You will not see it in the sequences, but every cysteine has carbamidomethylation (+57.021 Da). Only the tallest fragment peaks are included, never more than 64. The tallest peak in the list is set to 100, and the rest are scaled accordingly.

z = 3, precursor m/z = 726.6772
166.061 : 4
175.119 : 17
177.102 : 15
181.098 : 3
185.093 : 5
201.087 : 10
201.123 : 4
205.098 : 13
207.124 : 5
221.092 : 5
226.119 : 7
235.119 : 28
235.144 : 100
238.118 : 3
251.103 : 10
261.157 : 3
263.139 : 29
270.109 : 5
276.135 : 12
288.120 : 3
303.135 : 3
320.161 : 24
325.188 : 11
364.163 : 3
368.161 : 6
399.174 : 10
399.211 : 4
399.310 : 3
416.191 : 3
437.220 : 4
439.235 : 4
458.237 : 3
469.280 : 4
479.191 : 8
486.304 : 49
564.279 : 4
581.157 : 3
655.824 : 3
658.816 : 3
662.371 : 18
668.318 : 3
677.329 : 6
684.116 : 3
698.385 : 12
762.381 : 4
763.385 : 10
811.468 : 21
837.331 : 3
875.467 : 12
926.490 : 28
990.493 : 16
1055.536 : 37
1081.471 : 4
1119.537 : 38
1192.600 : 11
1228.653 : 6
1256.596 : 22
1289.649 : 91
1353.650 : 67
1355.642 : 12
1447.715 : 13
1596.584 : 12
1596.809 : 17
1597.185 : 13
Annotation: {"175.12": "y1", "177.10": "internal GF-28", "201.09": "internal AE", "205.10": "internal GF", "207.12": "internal PH-28", "221.09": "internal YG", "235.12": "internal PH", "235.14": "a2", "263.14": "b2", "270.11": "internal AES-18", "276.14": "internal GFA", "288.12": "internal AES", "320.16": "b3", "364.16": "internal PHE", "368.16": "internal YGF", "469.28": "y4-17", "479.19": "internal PHED", "486.30": "y4", "668.32": "y11-18^2+", "677.33": "y11^2+", "698.39": "y6-64", "762.38": "y6", "811.47": "y7-64", "875.47": "y7", "926.49": "y8-64", "990.49": "y8", "1055.54": "y9-64", "1119.54": "y9", "1192.60": "y10-64", "1256.60": "y10", "1289.65": "y11-64", "1353.65": "y11", "1447.72": "y13-64"}
Match: VYGFAESAPHEDIM(ox)EPTLR (almost certain, 99%)
Elemental formula: C96H144N24O32S
Calculated mass: 2177.0099 Da
Intensity explained: 79%
Cleavages seen: 10 of 18
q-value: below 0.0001
Source protein: Annexin (G4VI66)
Organism: Schistosoma mansoni
Precursor neutral mass: 2177.010 Da
Residues whose order the peaks leave open: V1-Y2, F4-A8, M14-E15, P16-L18

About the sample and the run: The biological material was derived from Schistosoma mansoni. Conditions of this sample: material: esophageal fragment; time: adult, 45 days after mouse infection. Peptides were generated by digestion with trypsin.